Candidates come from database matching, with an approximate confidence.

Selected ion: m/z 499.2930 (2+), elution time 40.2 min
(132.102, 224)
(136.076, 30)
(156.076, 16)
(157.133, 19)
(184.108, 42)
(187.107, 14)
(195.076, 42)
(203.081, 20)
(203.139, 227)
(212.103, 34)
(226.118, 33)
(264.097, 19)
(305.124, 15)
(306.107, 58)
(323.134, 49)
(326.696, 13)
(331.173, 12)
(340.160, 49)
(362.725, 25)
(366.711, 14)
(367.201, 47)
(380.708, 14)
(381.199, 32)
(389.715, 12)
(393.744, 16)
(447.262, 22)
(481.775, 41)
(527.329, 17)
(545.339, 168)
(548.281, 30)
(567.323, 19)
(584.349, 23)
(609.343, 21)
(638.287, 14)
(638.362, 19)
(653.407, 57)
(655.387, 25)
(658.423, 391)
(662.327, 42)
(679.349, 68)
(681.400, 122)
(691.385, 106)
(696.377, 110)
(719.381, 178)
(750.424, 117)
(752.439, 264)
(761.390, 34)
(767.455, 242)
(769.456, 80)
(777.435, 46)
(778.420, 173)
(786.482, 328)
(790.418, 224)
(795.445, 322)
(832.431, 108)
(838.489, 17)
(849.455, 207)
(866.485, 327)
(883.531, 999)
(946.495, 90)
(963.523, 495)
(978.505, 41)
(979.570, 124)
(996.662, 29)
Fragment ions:
  132.102 y1
  184.108 a2
  187.107 internal SV
  195.076 b2-NH3
  203.139 y2
  212.103 b2
  226.118 internal PQ
  323.134 b3-NH3
  340.160 b3
  389.715 b7-NH3^2
  393.744 y7^2
  527.329 y5-H2O
  545.339 y5
  609.343 b5
  658.423 y6
  679.349 b6-NH3
  681.400 internal PQLRSV
  696.377 b6
  767.455 a7
  769.456 y7-NH3
  777.435 b7-H2O
  778.420 b7-NH3
  786.482 y7
  795.445 b7
  838.489 a8
  849.455 b8-NH3
  866.485 b8
  883.531 y8
Suggested sequence: NPQLRSVAL (confidence 99%)
Elemental formula: C43H76N14O13 | Calculated mass: 996.5716 Da | Mass error: -0.2 ppm | Bond coverage: 8 of 8 | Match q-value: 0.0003 | Protein: F-box/LRR-repeat protein 15 (FBXL15, Q9H469) | Protein positions: 113-121 | Species: Homo sapiens | Observed mass: 996.571 Da | Residues whose order the peaks leave open: none

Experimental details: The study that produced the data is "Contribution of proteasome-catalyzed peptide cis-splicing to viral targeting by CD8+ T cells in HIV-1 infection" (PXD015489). Sample origin: Homo sapiens. The sample: strain: C8166; material: T cell line cells; treatment: HIV-1 IIIB infection; extract: HLA class I-bound peptides (W6/32 immunoprecipitation). The workflow contained no protease digestion step. Spectrometer: Orbitrap Fusion Lumos.